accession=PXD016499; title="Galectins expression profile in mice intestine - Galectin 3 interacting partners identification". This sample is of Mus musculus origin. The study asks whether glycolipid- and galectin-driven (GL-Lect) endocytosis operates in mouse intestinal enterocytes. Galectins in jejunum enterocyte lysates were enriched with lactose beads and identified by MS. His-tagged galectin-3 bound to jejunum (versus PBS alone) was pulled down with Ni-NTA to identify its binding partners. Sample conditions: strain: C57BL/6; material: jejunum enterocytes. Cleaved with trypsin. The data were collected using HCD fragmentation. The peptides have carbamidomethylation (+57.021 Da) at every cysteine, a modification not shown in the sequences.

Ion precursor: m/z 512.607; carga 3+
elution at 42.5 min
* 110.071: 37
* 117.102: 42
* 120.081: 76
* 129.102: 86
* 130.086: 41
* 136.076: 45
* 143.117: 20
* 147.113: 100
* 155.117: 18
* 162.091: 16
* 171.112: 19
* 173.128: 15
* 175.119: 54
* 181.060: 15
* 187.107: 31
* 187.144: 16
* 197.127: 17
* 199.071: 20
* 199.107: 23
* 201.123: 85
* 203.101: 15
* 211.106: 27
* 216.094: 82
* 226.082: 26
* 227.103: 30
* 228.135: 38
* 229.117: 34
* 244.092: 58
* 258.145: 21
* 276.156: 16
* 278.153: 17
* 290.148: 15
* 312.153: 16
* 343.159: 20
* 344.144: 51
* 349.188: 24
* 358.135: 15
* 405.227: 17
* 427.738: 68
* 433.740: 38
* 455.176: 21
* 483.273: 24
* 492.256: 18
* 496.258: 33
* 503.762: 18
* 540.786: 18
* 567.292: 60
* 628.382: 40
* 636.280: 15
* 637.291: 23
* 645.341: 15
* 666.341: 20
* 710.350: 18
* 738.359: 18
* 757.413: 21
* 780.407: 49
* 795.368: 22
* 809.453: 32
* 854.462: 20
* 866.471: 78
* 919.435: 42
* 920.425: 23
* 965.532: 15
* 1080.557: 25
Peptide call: VQDIDVGPTHVVEK (99%)
PTMs: none; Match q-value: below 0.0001; Organism: Mus musculus
Explained peaks: y1 147.113 | y1-18 129.102 | y8 866.471 | DID internal 344.144 | y1-17 130.086 | b2 228.135 | y8(2+) 433.740 | imm. H 110.071 | y7 809.453 | b2-17 211.106 | y10 1080.557 | y9(2+) 483.273 | y2-18 258.145 | b3 343.159 | y13-17(2+) 710.350 | y10(2+) 540.786 | y7(2+) 405.227 | y2 276.156 | y9 965.532